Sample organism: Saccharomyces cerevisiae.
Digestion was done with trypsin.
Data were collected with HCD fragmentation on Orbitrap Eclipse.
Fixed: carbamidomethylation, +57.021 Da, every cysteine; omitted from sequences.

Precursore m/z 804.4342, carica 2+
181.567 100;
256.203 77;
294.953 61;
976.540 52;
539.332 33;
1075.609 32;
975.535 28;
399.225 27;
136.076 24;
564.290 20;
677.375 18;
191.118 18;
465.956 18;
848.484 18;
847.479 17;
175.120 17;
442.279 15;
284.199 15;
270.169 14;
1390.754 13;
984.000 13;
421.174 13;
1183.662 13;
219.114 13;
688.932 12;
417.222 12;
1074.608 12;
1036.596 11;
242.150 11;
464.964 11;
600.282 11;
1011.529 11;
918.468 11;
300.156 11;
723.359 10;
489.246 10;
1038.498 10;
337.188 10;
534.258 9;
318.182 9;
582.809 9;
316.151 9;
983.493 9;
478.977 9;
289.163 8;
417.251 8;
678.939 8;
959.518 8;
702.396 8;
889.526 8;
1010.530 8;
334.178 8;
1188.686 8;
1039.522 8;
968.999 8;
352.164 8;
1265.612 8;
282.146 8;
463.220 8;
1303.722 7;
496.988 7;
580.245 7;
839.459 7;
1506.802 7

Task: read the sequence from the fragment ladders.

Precursor at m/z 804.4342 and 2+, hence neutral mass 1606.854 Da.

In the y series, reading runs from the C-terminus and begins at water plus a proton (19.018):
y1 175.120: +156.102 = R
y2 289.163: +114.043 = N
y3 417.222: +128.059 = Q
y4 564.290: +147.068 = F
y5 677.375: +113.085 = L/I
y? 847.479: +170.104 = a gap that fits A + V, or G + L/I (order open)
y? 975.535: +128.056 = Q
y? 1074.608: +99.073 = V
Spacing between the final y ion and MH+: 533.25 = a gap that this step does not resolve

The b-ion series, read from the N-terminus, with a start of 1.007 (one proton):
b2 219.114: +218.107 = a gap that fits A + F (order open)
b4 421.174: +202.060 = a gap that fits A + M, or D + S (order open)
b5 534.258: +113.084 = L/I

From these steps alone: [gap 218.107][gap 202.060]LVQ[gap 170.104]LFQNR. Any L could be I.

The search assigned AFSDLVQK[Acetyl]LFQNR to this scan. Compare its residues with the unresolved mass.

The gap of 218.107 is AF, calculated 218.106.
The gap of 202.060 is SD, calculated 202.059.
The gap of 170.104 is K[Acetyl], calculated 170.106.
Total: 1606.847 Da calculated, 1606.854 Da from the precursor.

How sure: 99%
Fragment matches: 175.120: y1; 289.163: y2; 417.222: y3; 564.290: y4; 677.375: y5; 847.479: y6; 975.535: y7; 1074.608: y8; 219.114: b2; 421.174: b4; 534.258: b5; 191.118: a2; 848.484: y6 isotope